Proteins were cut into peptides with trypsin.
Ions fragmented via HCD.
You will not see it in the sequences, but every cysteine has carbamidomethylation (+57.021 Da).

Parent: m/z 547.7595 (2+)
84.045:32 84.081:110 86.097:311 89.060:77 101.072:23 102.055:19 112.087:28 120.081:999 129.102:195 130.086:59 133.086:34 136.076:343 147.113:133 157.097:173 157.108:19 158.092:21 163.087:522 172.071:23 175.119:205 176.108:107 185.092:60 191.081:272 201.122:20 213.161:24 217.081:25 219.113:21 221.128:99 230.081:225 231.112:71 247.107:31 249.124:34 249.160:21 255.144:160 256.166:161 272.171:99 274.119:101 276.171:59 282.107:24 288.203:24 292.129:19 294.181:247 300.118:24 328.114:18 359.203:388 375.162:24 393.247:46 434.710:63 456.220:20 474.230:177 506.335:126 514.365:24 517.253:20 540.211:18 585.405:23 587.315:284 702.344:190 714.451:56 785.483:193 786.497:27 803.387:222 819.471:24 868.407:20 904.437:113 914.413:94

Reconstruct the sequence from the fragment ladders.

Neutral precursor mass: 1093.504 Da, from m/z 547.7595 at charge 2+.

The y ladder begins at 19.018 (water plus a proton) and is read from the C-terminus:
y1 175.119: +156.101 = R
y2 272.171: +97.052 = P
y3 359.203: +87.032 = S
y4 474.230: +115.027 = D
y5 587.315: +113.085 = L/I
y6 702.344: +115.029 = D
y7 803.387: +101.043 = T
y8 904.437: +101.050 = T
From: last y ion; to: whole peptide (MH+); difference: 190.07 = F with the terminal +43.01

Start at 1.007 (a proton) and follow the b series from the N-terminus:
b1 191.081: +190.074 = F with the terminal +43.01
b2 292.129: +101.048 = T

We match the spectrum to [+43.0058]-FTTDLDSPR, calculated mass 1093.504 Da. Telling L from I takes more than these masses.

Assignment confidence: 99%
Ion assignments: 175.119 is y1, 272.171 is y2, 359.203 is y3, 474.230 is y4, 587.315 is y5, 702.344 is y6, 803.387 is y7, 904.437 is y8, 191.081 is b1, 292.129 is b2, 157.108 is y1-18, 158.092 is y1-17, 255.144 is y2-17, 456.220 is y4-18, 274.119 is b2-18, 375.162 is b3-18, 163.087 is a1, 157.097 is internal-SP-28, 185.092 is internal-SP, 217.081 is internal-TD, 282.107 is internal-DSP-18, 300.118 is internal-DSP, 86.097 is imm L/I, 112.087 is imm R-17, 120.081 is imm F